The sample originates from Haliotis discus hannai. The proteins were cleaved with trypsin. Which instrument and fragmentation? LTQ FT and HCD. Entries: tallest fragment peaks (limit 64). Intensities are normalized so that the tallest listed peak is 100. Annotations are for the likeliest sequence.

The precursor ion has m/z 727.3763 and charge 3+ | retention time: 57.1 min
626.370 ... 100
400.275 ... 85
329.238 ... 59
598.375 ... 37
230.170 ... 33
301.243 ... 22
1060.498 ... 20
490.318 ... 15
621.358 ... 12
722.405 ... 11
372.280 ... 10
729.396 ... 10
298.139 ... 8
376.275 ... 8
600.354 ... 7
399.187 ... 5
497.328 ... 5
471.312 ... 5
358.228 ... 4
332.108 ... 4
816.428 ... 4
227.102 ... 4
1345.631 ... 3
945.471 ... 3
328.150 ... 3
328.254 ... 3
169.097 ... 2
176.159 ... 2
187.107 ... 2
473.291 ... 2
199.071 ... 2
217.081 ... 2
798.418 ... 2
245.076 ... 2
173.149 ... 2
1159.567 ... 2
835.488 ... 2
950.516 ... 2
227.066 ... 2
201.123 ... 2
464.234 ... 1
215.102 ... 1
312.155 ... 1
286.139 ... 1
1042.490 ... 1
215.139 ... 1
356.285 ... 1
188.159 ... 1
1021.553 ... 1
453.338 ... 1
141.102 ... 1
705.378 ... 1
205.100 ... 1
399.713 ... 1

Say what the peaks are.
230.170 → whole tag
286.139 → int. DVA
332.108 → int. SED
358.228 → b1
376.275 → y1
471.312 → b2
473.291 → y2-17
490.318 → y2
600.354 → b3
621.358 → y3
705.378 → y4-17
722.405 → y4
729.396 → b4
798.418 → b5-18
816.428 → b5
835.488 → y5
945.471 → b6
950.516 → y6
1021.553 → y7
1042.490 → b7-18
1060.498 → b7
1159.567 → b8
1345.631 → b10

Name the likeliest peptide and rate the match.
{"[+229.1629]-QIEESEDVAN[+0.9840]LTMNK[+229.1629]": "99%"}